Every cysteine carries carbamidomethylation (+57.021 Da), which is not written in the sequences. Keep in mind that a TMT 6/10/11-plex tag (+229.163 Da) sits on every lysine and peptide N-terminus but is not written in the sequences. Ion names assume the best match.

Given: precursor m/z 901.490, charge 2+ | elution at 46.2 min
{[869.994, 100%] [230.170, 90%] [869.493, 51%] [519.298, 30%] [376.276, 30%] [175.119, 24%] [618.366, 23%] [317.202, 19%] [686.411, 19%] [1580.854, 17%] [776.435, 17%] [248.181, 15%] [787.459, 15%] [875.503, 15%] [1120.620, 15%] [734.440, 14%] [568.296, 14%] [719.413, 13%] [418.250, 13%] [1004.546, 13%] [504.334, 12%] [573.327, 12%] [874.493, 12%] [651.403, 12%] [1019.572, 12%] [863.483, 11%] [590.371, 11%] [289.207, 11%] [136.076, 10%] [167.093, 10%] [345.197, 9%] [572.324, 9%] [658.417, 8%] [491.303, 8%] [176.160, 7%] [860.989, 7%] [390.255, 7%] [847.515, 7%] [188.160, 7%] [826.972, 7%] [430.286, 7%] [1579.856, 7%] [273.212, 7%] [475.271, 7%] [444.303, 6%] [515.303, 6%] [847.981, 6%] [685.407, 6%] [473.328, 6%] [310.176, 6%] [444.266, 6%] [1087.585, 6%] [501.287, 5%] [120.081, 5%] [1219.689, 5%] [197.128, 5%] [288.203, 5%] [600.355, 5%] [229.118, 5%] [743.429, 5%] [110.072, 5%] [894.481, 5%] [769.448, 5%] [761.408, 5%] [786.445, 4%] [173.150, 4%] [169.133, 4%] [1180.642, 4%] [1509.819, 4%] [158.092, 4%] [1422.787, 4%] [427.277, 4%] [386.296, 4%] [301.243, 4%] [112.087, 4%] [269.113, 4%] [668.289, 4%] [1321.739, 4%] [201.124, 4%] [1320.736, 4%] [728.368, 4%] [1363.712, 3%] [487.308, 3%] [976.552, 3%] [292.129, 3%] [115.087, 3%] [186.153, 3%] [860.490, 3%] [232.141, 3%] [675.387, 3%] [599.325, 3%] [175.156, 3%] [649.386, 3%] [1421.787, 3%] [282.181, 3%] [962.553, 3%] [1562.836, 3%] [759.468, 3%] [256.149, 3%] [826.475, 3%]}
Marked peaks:
  120.081 imm F
  230.170 cleaved tag
  289.207 a1+
  317.202 b1+
  376.276 y1+
  390.255 a2+
  418.250 b2+
  487.308 y2-NH3+
  491.303 a3+
  501.287 b3-H2O+
  504.334 y2+
  519.298 b3+
  590.371 a4+
  600.355 b4-H2O+
  618.366 b4+
  651.403 y3+
  719.413 b5+
  734.440 y4-CH4SO+
  776.435 b6+
  863.483 y5-CH4SO+
  869.493 parent-CH4SO++
  869.994 parent-CH4SO++ 13C
  875.503 b7+
  962.553 y6-CH4SO+
  976.552 a8+
  1004.546 b8+
  1019.572 y7-CH4SO+
  1087.585 b9-CH4SO+
  1120.620 y8-CH4SO+
  1219.689 y9-CH4SO+
  1320.736 y10-CH4SO+
  1321.739 y10-CH4SO+ 13C
  1421.787 y11-CH4SO+
  1422.787 y11-CH4SO+ 13C
Peptide matches: {"STTVTGVEM(+15.99)FQK": "99%"}
Modifications: oxidation on M9
Formula: C73[13C]8H134N16[15N]2O25S
Explained intensity: 58%
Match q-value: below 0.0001
Protein: Elongation factor Tu (tuf, P33171)

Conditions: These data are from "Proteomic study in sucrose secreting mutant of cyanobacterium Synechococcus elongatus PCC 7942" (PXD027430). The sample comes from Synechococcus elongatus PCC 7942 = FACHB-805. Sample details: strain: PCC 7942. Digestion: trypsin. MS/MS acquired on Q Exactive HF.